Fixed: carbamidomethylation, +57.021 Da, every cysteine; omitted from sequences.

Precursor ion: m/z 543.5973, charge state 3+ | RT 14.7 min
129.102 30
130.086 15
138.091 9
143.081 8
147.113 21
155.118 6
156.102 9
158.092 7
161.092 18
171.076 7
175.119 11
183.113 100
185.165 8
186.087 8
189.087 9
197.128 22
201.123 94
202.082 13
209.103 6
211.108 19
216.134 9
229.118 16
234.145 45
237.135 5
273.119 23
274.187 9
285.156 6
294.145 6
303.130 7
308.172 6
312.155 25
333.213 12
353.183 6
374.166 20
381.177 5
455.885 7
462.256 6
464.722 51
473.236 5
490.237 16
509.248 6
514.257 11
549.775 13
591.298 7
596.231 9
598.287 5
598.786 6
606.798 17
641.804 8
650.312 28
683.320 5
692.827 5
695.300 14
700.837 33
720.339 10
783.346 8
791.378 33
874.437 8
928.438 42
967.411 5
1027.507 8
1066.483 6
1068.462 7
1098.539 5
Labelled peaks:
ion	m/z
y1-H2O	129.102
y1-NH3	130.086
y1	147.113
internal NA-CO	158.092
internal TS-CO	161.092
internal TS-H2O	171.076
internal NA	186.087
internal TS	189.087
a2	201.123
internal SN	202.082
internal HA	209.103
b2-H2O	211.108
y2-H2O	216.134
b2	229.118
y2	234.145
internal VH	237.135
internal SNA	273.119
internal NAV	285.156
internal TSN	303.130
internal AVH	308.172
b3-H2O	312.155
y3	333.213
internal TSNA	374.166
y4	462.256
y8²⁺	464.722
y9²⁺	514.257
y10²⁺	549.775
y5	591.298
y11-NH3²⁺	598.287
y11-NH3²⁺ 13C	598.786
y11²⁺	606.798
y12-NH3²⁺	641.804
y12²⁺	650.312
y13²⁺	700.837
y6	720.339
y7	791.378
y8	928.438
y9	1027.507
y10	1098.539
Putative peptide: EVTSNAVHAEEEVSK
Match confidence: 0.99
Chemical formula: C67H109N19O28 | Precursor error: +0.7 ppm | Intensity explained: 70% | Bonds covered: 13 of 14 | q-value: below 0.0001 | Protein: Methyl-accepting chemotaxis protein (VSAL_I1636, B6EMD7) | Protein's organism: Aliivibrio salmonicida | Observed mass: 1627.770 Da | Order taken from the database: E1-V2

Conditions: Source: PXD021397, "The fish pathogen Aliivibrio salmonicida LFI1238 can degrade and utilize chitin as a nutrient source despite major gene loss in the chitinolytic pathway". The analysed material came from Aliivibrio salmonicida LFI1238. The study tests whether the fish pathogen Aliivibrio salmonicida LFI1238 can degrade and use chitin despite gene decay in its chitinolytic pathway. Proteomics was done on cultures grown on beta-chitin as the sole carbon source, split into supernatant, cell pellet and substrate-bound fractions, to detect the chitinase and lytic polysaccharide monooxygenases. Sample conditions: strain: LFI1238; medium: minimal medium with 1% beta-chitin as sole carbon source; time: mid-exponential phase. Peptides were produced with trypsin as the protease. Spectra were recorded on Q Exactive using HCD fragmentation.